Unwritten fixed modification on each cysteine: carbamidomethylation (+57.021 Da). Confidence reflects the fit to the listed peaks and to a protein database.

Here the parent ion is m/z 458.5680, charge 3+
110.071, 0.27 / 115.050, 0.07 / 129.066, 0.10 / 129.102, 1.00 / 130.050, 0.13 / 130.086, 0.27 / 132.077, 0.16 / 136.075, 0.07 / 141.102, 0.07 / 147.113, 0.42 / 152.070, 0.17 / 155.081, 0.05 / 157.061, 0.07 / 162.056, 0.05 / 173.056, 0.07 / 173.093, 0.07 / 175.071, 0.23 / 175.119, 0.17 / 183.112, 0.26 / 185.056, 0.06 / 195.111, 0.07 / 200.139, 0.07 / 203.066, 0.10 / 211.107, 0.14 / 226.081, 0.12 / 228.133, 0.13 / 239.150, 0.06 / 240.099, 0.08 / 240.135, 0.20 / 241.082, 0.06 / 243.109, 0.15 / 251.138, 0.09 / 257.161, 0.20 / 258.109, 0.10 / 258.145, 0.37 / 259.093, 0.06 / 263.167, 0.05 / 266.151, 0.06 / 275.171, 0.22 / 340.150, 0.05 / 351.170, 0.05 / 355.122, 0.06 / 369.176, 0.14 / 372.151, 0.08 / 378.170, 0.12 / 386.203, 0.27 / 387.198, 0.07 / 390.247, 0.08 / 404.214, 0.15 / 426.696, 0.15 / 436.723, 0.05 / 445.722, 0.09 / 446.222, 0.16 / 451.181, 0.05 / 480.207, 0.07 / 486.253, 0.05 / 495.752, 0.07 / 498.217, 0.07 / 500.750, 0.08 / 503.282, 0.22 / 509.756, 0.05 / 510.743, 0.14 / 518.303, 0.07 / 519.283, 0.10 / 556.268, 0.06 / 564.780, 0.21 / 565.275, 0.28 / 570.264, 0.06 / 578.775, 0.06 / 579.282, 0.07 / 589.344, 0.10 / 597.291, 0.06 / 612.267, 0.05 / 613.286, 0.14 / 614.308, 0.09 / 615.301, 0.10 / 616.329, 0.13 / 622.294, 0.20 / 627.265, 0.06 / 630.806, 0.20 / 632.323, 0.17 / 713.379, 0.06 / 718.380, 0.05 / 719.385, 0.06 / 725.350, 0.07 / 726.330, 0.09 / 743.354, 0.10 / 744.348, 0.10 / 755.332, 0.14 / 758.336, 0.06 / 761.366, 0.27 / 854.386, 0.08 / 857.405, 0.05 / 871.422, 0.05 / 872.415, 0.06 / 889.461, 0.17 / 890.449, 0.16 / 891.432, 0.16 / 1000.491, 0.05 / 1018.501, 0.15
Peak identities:
147.113  y1 +K
275.171  y2 +Q
404.214  y3 +E
503.282  y4 +V
632.323  y5 +E
761.366  y6 +E
889.461  y7 +K
1018.501  y8 +E
509.756  y8(2+)
630.806  y10(2+) +NQ
228.133  b2 +LN
871.422  b7
129.102  y1-18
130.086  y1-17
257.161  y2-18
258.145  y2-17
386.203  y3-18
486.253  y4-17
615.301  y5-17
743.354  y6-18
436.723  y7-17(2+)
1000.491  y8-18
500.750  y8-18(2+)
564.780  y9-18(2+)
565.275  y9-17(2+)
622.294  y10-17(2+)
211.107  b2-17
725.350  b6-17
854.386  b7-17
200.139  a2
372.151  NQE internal
Interpretation: LNQEKEEVEQK
Confidence: very high
Error: -0.9 ppm
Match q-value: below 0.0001
Order not fixed by the main ion series: none

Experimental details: The sample was taken from Mus musculus. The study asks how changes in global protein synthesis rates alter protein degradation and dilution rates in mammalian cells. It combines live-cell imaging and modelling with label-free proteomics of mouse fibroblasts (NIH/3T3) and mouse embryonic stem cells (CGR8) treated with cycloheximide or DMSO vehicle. Proteins were digested with trypsin. Setup: Orbitrap Exploris 480, HCD.